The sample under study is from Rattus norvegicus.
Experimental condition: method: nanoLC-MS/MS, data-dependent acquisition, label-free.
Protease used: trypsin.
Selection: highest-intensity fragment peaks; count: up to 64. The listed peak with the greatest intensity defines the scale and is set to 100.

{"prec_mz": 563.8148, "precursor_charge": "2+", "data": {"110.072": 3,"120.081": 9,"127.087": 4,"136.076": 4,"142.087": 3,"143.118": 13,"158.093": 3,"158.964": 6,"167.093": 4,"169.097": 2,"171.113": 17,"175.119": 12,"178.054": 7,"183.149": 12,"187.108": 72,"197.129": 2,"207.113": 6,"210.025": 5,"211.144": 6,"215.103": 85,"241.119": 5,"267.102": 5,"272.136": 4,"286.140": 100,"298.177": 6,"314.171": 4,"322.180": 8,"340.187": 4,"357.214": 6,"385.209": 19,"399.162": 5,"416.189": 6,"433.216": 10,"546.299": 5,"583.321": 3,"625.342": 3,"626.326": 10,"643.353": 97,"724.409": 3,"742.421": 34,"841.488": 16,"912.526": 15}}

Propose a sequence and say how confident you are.
DVAVVPISGNR
Probability: 0.99

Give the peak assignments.
175.119 y1, 433.216 y4, 546.299 y5, 643.353 y6, 322.180 y6 2+, 742.421 y7, 841.488 y8, 912.526 y9, 215.103 b2, 286.140 b3, 385.209 b4, 158.093 y1-NH3, 272.136 y2-NH3, 416.189 y4-NH3, 625.342 y6-H2O, 626.326 y6-NH3, 724.409 y7-H2O, 187.108 a2, 357.214 a4, 143.118 int VA-CO, 171.113 int VA, 183.149 int PI-CO, 197.129 int VP, 211.144 int PI, 298.177 int PIS

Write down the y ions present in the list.
y1, y4, y5, y6, y7, y8 and y9.